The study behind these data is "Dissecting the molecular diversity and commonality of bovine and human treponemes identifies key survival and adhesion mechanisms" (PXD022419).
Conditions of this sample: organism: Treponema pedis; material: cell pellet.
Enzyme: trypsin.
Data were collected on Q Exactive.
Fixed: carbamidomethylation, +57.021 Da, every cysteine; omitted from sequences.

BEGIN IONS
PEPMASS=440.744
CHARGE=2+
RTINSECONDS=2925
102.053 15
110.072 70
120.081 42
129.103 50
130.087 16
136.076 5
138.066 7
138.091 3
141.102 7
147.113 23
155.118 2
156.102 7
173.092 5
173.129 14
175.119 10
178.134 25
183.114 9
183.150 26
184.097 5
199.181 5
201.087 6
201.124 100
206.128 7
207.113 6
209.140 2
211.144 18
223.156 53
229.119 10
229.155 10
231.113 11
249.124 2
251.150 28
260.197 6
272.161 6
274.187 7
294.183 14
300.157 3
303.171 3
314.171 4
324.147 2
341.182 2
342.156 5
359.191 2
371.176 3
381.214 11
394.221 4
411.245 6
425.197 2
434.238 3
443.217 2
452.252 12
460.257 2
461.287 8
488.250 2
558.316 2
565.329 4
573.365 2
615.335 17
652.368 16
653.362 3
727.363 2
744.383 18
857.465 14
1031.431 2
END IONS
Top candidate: DLSLASFK
Conf.: 99%
Intensity explained: 39%
Source protein: Glutathione peroxidase (TPE_0857, S5ZYX8)
Location: 15-22
Measured neutral mass: 879.473 Da
Peak annotations:
120.081: immonium F
129.103: y1-H2O
130.087: y1-NH3
147.113: y1
201.124: a2
229.119: b2
272.161: internal SLA
294.183: y2
359.191: internal SLAS
381.214: y3
434.238: y4-H2O
452.252: y4
652.368: y6
Probably co-isolated: HIPLIEGFHVR (3+, m/z 439.92): y1 175.119, b2 251.150, y2 274.187, y3 411.245, b4 461.287, y4 558.316, y5 615.335, y6 744.383, y7 857.465